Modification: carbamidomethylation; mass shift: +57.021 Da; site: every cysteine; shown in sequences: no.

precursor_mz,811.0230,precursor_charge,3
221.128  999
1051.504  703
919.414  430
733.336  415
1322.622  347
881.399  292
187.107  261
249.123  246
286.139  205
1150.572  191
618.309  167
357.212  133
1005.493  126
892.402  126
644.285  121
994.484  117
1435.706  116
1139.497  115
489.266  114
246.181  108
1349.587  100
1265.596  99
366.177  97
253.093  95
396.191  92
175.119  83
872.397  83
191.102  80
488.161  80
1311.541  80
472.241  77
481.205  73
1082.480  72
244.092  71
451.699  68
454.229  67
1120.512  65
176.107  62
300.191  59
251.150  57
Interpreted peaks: 246.181 -> y2, 489.266 -> y4, 618.309 -> y5, 733.336 -> y6, 919.414 -> y7, 1082.480 -> y8, 1139.497 -> y9, 1311.541 -> y11, 249.123 -> b2, 396.191 -> b3, 892.402 -> b7, 1005.493 -> b8, 1120.512 -> b9, 1349.587 -> b12, 357.212 -> y3-H2O, 472.241 -> y4-NH3, 451.699 -> y7-NH3²⁺, 221.128 -> a2, 244.092 -> internal EN, 251.150 -> internal LH, 253.093 -> internal HD, 286.139 -> internal IDG, 366.177 -> internal LHD, 481.205 -> internal HDID, 488.161 -> internal DENE
Candidates, best first:
* TFFMLHDIDGN(deam)GYWDENEVK (prob. 0.95)
Modifications: deamidation on N11 | Formula: C110H151N25O36S | Bonds covered: 12 of 19 | From protein: AAEL001275-PA (AaeL_AAEL001275, A0A1S4EYE8) | Species: Aedes aegypti | Residues whose order the peaks leave open: T1-F2, M4-D7, G10-N11, N17-E18, V19-K20

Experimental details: The study's record names Aedes aegypti and Dengue virus. Enzymatic digestion was performed using trypsin.